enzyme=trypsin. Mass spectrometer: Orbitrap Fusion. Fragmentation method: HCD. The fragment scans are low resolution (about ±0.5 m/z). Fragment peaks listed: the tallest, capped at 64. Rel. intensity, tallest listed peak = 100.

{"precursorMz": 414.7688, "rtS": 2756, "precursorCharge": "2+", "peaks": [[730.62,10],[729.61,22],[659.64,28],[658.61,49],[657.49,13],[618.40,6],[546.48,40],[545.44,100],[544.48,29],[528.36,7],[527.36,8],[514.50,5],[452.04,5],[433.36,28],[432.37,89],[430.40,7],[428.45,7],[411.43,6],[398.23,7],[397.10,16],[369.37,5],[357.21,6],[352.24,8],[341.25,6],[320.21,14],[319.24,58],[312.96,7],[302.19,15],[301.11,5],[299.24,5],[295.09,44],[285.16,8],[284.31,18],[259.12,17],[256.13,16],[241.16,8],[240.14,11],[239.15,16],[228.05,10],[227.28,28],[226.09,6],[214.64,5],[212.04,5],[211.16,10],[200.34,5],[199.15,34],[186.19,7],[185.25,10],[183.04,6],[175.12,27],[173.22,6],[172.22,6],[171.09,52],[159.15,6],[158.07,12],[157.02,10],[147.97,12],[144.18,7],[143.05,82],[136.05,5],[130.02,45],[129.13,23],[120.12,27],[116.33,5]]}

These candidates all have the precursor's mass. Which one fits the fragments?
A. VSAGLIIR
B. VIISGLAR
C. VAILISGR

The answer is C, VAILISGR. How many b and y ions does each candidate match? 4 for A, 2 for B and 9 for C.

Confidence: 99%
Peak labels: y1 = 175.12 | y3 = 319.24 | y4 = 432.37 | y5 = 545.44 | y6 = 658.61 | y7 = 729.61 | b2 = 171.09 | b3 = 284.31 | y3-17 = 302.19 | y5-18 = 527.36 | a2 = 143.05 | a3 = 256.13 | a4 = 369.37 | y4 iso1 = 433.36 | y5 iso1 = 546.48 | y7 iso1 = 730.62